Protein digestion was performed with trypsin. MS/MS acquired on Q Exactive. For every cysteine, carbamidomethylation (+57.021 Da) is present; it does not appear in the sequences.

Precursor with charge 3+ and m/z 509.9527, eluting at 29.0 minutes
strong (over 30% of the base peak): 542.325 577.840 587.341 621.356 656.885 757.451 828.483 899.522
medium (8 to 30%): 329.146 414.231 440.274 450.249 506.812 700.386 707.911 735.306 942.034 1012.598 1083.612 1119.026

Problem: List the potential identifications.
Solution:
1. TNASAALAAGIFHRK | 99%

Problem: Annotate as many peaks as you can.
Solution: [(440.274, "y3"), (506.812, "y9²⁺"), (542.325, "y10²⁺"), (577.840, "y11²⁺"), (587.341, "y4"), (621.356, "y12²⁺"), (656.885, "y13²⁺"), (757.451, "y6"), (828.483, "y7"), (899.522, "y8"), (1012.598, "y9")]

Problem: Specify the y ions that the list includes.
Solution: y3, y4, y6, y7, y8, y9, y10, y11, y12 and y13.

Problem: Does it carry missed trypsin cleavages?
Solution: 1, located after R14.

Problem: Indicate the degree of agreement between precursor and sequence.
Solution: Computed m/z 509.9512, giving +2.9 ppm error.